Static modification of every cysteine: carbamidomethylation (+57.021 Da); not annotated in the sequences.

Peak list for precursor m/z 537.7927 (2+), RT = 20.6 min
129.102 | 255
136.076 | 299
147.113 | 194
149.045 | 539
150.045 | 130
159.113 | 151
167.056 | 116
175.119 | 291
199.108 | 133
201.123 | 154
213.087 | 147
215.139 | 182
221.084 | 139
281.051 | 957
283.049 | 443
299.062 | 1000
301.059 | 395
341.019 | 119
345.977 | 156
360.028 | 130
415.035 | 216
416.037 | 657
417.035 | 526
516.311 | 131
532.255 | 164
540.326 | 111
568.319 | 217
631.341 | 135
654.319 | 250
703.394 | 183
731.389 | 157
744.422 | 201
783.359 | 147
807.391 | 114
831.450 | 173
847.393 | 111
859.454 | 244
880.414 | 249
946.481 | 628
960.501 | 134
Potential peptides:
1) KSDIDELVR	secure, 99%
PTMs: none
Error: -0.8 ppm
Intensity explained: 17%
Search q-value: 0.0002
Neutral mass: 1073.571 Da
Order not shown by the fragments: E6-V8
What each peak is:
* 175.119 = y1
* 516.311 = y4
* 631.341 = y5
* 744.422 = y6
* 859.454 = y7
* 946.481 = y8
* 199.108 = b2-NH3

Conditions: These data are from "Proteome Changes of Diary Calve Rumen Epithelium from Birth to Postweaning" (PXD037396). The analysed material came from Bos taurus. Proteolysis: trypsin. Fragmentation: HCD; instrument: Q Exactive HF.